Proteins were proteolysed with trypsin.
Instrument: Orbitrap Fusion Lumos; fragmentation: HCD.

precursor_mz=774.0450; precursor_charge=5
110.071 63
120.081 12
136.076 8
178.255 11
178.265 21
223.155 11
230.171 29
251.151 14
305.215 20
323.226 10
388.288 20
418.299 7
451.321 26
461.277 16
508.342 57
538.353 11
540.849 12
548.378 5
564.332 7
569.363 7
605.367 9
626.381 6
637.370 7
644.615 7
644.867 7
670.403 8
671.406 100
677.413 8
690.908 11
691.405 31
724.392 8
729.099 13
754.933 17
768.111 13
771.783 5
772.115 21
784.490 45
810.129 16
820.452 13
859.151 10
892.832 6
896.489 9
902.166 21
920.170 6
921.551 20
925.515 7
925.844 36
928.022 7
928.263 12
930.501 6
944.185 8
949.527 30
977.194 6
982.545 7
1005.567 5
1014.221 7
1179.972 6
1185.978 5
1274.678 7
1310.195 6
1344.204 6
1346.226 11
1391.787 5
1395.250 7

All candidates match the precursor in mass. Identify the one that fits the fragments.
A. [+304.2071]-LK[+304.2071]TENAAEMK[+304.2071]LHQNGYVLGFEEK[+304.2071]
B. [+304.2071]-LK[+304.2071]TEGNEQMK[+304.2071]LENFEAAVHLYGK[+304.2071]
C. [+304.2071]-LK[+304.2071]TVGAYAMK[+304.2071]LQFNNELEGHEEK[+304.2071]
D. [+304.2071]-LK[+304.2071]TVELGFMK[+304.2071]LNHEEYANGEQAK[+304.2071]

Candidate B: [+304.2071]-LK[+304.2071]TEGNEQMK[+304.2071]LENFEAAVHLYGK[+304.2071].

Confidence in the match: 90%
Peak annotations:
imm. H 110.071
imm. F 120.081
imm. Y 136.076
int. HL-CO 223.155
int. HL 251.151
intact tag 305.215
b1+ 418.299
y1+ 451.321
y5++ 461.277
y2+ 508.342
b4++ 540.849
b5++ 569.363
b6++ 626.381
y9-H2O++ 637.370
y3+ 671.406
b7++ 690.908
b10+++ 691.405
b11+++ 729.099
b8++ 754.933
b12+++ 772.115
y4+ 784.490
b13+++ 810.129
b9++ 820.452
b14+++ 859.151
b15+++ 902.166
y5+ 921.551
b16+++ 925.844
b17+++ 949.527
b18+++ 982.545